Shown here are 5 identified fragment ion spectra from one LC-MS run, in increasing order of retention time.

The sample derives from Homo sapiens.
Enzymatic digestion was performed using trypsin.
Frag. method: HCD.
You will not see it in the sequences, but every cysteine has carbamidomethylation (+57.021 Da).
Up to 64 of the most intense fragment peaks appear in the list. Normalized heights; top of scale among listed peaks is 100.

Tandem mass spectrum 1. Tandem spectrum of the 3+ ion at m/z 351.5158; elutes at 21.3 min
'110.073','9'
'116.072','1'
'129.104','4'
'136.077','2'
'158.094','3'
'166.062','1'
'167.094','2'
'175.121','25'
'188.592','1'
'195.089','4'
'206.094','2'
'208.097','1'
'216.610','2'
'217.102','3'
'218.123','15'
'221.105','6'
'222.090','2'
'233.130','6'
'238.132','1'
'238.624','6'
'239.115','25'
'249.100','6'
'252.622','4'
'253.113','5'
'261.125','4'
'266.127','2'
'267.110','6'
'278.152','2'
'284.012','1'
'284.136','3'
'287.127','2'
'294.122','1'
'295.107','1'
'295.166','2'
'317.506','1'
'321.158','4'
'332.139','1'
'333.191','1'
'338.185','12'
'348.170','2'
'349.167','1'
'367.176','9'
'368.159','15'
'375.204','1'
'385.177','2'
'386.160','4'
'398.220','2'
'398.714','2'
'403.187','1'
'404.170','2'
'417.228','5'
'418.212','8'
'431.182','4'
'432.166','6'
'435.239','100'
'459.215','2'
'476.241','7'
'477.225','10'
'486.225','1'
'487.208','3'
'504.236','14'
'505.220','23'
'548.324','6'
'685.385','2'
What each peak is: y1 +R at 175.121; y2 +Y at 338.185; y3 +P at 435.239; y3²⁺ at 218.123; y4 +I at 548.324; y5 +H at 685.385; b2 +TH at 239.115; b3 +Q[Deamidated] at 368.159; b4 +H at 505.220; b4²⁺ at 253.113; y1-NH3 at 158.094; y2-NH3 at 321.158; y3-H2O at 417.228; y3-NH3 at 418.212; b2-H2O at 221.105; b4-H2O at 487.208; a4 at 477.225; int PY-CO at 233.130; int PY at 261.125; int HQ[Deamidated] at 267.110; int HQ[Deamidated]H at 404.170; Imm-H at 110.073; Imm-Y at 136.077
What it could be:
* THQ[Deamidated]HIPYR | probable

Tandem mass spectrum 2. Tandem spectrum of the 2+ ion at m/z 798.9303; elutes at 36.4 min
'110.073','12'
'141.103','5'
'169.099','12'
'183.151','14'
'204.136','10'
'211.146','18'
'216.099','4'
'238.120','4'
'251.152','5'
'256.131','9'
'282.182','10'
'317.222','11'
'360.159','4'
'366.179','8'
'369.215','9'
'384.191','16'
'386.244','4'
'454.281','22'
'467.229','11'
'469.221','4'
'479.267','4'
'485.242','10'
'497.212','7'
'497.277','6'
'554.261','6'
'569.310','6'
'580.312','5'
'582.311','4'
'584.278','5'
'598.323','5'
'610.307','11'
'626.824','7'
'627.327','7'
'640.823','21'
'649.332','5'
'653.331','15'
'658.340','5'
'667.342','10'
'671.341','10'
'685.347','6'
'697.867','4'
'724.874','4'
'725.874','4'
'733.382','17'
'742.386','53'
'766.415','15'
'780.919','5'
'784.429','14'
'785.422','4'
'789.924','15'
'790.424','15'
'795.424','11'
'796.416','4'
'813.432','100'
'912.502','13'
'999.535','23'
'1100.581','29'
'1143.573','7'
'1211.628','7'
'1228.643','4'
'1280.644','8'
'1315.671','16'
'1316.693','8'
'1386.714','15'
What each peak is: y2 +GK at 204.136; y3 +L at 317.222; y4 +H at 454.281; y5 +D at 569.310; y7 +PF at 813.432; y8 +V at 912.502; y9 +S at 999.535; y10 +T at 1100.581; y11 +Q at 1228.643; y12 +S at 1315.671; y12²⁺ at 658.340; y13 +A at 1386.714; y14²⁺ +P at 742.386; b2 +IP at 211.146; b3 +A at 282.182; b4 +S at 369.215; b5 +Q at 497.277; b6 +T at 598.323; b8 +SV at 784.429; b11 +PFD at 1143.573; b12 +H at 1280.644; b12²⁺ at 640.823; b14²⁺ +LG at 725.874; y7-H2O at 795.424; y7-NH3 at 796.416; y11-NH3 at 1211.628; y12-H2O²⁺ at 649.332; y14-H2O²⁺ at 733.382; b5-H2O at 479.267; b6-H2O at 580.312; b7-H2O at 667.342; b8-H2O at 766.415; a2 at 183.151; p-H2O²⁺ at 789.924; p-NH3²⁺ at 790.424; int PA-CO at 141.103; int PA at 169.099; int SQ at 216.099; int PAS-H2O at 238.120; int HL at 251.152; int PAS at 256.131; int PFD at 360.159; int DHL at 366.179; int PASQ at 384.191; int PASQT at 485.242; int PFDHL at 610.307; Imm-H at 110.073
What it could be:
* IPASQTSVPFDHLGK | secure

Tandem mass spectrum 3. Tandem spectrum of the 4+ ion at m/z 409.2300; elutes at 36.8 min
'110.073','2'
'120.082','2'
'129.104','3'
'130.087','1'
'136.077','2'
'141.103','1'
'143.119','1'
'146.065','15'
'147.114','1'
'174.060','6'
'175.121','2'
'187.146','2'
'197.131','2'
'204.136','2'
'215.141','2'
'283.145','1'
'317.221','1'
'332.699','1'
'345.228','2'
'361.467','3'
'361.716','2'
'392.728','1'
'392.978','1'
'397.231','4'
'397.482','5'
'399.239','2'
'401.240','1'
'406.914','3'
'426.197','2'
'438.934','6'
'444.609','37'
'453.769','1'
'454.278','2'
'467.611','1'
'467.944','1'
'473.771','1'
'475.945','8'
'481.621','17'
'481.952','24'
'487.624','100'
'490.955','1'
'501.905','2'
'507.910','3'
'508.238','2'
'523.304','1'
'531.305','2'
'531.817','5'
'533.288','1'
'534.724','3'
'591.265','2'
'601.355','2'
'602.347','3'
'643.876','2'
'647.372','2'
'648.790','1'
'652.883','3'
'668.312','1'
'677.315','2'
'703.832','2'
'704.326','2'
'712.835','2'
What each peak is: y1 +R at 175.121; y3 +LG at 345.228; y5²⁺ +YR at 332.699; y7²⁺ +NK at 453.769; y9²⁺ +VG at 531.817; y10³⁺ +R at 406.914; y11³⁺ +L at 444.609; y12³⁺ +E at 487.624; b1 +[Acetyl]-M at 174.060; y5-NH3 at 647.372; y8-NH3²⁺ at 473.771; y9-NH3²⁺ at 523.304; y10-NH3²⁺ at 601.355; a1 at 146.065; int ELR at 399.239; Imm-Y at 136.077
What it could be:
* [Acetyl]-MELRVGNKYRLGR | probable

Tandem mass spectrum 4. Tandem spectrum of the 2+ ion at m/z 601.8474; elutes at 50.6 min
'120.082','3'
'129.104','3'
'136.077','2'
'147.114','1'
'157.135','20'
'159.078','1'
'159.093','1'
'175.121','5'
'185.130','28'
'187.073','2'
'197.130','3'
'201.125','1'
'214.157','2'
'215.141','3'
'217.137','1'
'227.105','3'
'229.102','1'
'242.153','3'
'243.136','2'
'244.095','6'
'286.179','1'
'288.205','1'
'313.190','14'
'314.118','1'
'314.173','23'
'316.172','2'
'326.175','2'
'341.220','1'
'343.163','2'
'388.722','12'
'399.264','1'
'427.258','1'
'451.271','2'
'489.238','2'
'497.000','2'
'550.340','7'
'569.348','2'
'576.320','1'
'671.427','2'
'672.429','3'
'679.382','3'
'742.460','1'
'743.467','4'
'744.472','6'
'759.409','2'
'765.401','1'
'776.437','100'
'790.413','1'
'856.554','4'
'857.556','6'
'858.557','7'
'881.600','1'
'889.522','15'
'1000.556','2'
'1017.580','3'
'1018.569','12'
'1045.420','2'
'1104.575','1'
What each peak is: y1 +R at 175.121; y2 +L at 288.205; y3 +Y at 451.271; y4 +V at 550.340; y5 +E at 679.382; y6 +P at 776.437; y6²⁺ at 388.722; y7 +I at 889.522; y8 +Q[Deamidated] at 1018.569; b2 +AL at 185.130; b3 +Q[Deamidated] at 314.173; b4 +I at 427.258; y6-NH3 at 759.409; y8-H2O at 1000.556; a2 at 157.135; a3 at 286.179; a4 at 399.264; int LQ[Deamidated]-CO at 215.141; int PE at 227.105; int LQ[Deamidated] at 243.136; int PEV at 326.175; int PEVY at 489.238; Imm-Y at 136.077
What it could be:
* ALQ[Deamidated]IPEVYLR | secure

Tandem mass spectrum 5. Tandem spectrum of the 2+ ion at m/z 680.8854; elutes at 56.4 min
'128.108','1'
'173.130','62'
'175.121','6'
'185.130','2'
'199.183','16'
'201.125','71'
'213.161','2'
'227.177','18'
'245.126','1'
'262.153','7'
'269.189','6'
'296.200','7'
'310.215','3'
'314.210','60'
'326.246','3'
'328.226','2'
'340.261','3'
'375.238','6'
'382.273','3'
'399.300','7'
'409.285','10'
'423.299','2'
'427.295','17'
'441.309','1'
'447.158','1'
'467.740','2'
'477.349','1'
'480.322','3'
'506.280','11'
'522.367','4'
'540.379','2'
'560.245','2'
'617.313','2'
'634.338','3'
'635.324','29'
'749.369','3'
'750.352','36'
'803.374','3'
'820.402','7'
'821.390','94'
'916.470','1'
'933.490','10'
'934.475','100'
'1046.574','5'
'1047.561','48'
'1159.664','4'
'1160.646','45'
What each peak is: y1 +R at 175.121; y2 +S at 262.153; y3 +I at 375.238; y4 +M at 506.280; y5 +Q[Deamidated] at 635.324; y6 +D at 750.352; y7 +A at 821.390; y8 +L at 934.475; y8²⁺ at 467.740; y9 +L at 1047.561; y10 +L at 1160.646; b2 +TV at 201.125; b3 +L at 314.210; b4 +L at 427.295; b5 +L at 540.379; y2-NH3 at 245.126; y5-H2O at 617.313; y7-H2O at 803.374; y8-H2O at 916.470; b3-H2O at 296.200; b4-H2O at 409.285; b5-H2O at 522.367; a2 at 173.130; a4 at 399.300; int LA at 185.130; int LL-CO at 199.183; int VL at 213.161; int LL at 227.177; int VLL at 326.246; int LLL at 340.261; int ADQ[Deamidated]M at 447.158
What it could be:
* TVLLLADQ[Deamidated]MISR | secure